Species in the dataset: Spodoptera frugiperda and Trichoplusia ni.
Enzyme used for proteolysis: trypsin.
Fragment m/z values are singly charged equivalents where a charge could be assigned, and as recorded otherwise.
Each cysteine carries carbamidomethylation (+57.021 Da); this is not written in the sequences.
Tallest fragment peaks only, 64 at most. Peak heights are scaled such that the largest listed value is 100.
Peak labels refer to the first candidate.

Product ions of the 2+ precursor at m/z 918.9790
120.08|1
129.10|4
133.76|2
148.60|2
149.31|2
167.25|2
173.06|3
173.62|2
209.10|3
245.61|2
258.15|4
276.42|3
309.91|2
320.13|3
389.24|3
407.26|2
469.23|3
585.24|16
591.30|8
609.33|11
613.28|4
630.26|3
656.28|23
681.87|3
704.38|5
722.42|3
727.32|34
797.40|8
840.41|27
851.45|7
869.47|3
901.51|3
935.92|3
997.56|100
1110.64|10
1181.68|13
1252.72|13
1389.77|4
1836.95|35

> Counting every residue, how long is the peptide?
Length: 16 residues.

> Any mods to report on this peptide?
Yes, the following: carbamylation on the N-terminus.

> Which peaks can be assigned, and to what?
{"y3 +LEK": 389.24, "y5 +SD": 591.30, "y6 +L": 704.38, "y9 +PPV": 997.56, "y10 +L": 1110.64, "y11 +A": 1181.68, "y12 +A": 1252.72, "y13 +H": 1389.77, "b1 +(+43.01)-E": 173.06, "b2 +F": 320.13, "b4 +QH": 585.24, "b5 +A": 656.28, "b6 +A": 727.32, "b7 +L": 840.41, "b8++ +P": 469.23, "y1-H2O": 129.10, "y2-H2O": 258.15, "p": 1836.95, "int HA": 209.10, "int PPVLSD": 609.33, "Imm-F": 120.08}

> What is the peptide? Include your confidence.
(+43.01)-EFQHAALPPVLSDLEK
Confidence: 0.90
Alternatives: none

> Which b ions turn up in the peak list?
b1, b2, b4, b5, b6, b7 and b8.

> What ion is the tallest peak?
m/z: 997.56 | Ion: y9 | Description: the last 9 residues (PPVLSDLEK), charge 1+

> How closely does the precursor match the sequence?
From the calculated m/z, 918.9782, an error of +0.9 ppm follows.

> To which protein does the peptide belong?
Bifunctional lysine-specific demethylase and histidyl-hydroxylase (LOC113505739, A0A7E5WU31, Trichoplusia ni), residues 446 to 461.